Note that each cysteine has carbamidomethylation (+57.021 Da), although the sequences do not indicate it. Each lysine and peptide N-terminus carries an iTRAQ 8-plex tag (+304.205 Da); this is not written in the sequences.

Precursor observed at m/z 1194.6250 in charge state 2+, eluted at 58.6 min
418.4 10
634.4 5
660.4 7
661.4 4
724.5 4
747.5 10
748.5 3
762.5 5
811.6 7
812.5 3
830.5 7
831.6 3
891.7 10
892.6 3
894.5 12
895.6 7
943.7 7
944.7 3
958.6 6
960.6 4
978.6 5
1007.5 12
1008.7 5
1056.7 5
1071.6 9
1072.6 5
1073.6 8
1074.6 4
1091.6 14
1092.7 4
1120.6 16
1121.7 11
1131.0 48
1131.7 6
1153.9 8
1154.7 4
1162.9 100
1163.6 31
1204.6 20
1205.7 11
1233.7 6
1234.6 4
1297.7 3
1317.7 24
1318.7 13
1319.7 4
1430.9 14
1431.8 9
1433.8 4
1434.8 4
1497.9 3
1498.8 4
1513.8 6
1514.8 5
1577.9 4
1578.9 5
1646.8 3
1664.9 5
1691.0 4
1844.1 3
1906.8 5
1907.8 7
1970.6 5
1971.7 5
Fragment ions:
  418.4 b1
  634.4 b3
  724.5 y6
  762.5 b4
  811.6 y7
  812.5 y7 13C
  891.7 b5
  892.6 b5 13C
  958.6 y8
  960.6 b6-H2O
  978.6 b6
  1071.6 y9
  1072.6 y9 13C
  1073.6 b7-H2O
  1091.6 b7
  1092.7 b7 13C
  1204.6 b8
  1205.7 b8 13C
  1297.7 y11
  1317.7 b9
  1318.7 b9 13C
  1430.9 b10
  1431.8 b10 13C
  1497.9 y13
  1577.9 b11
  1646.8 b12-H2O
  1664.9 b12
Peptide candidates:
1. LSEQESLLLLM(+15.99)SPSM(+15.99)AFR (very strong)
Mods: oxidation on M11 and oxidation on M15
Molecular formula: C97[13C]7H174N25[15N]O33S2
Calculated mass: 2387.2383 Da
Intensity explained: 36%
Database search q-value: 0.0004
Source protein: Breakpoint cluster region protein (Bcr, F1LXF1)
Observed mass: 2387.235 Da
Order not fixed by the main ion series: S2-E3, P13-R18

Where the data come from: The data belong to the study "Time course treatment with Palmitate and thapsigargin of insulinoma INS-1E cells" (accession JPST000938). Derived from Rattus rattus. Sample details: material: INS-1E insulinoma cells; strain: INS-1E. The protein sample was treated with trypsin for digestion. MS/MS on LTQ Orbitrap Velos, fragmentation by CID. The fragment scans are low resolution (about ±0.5 m/z).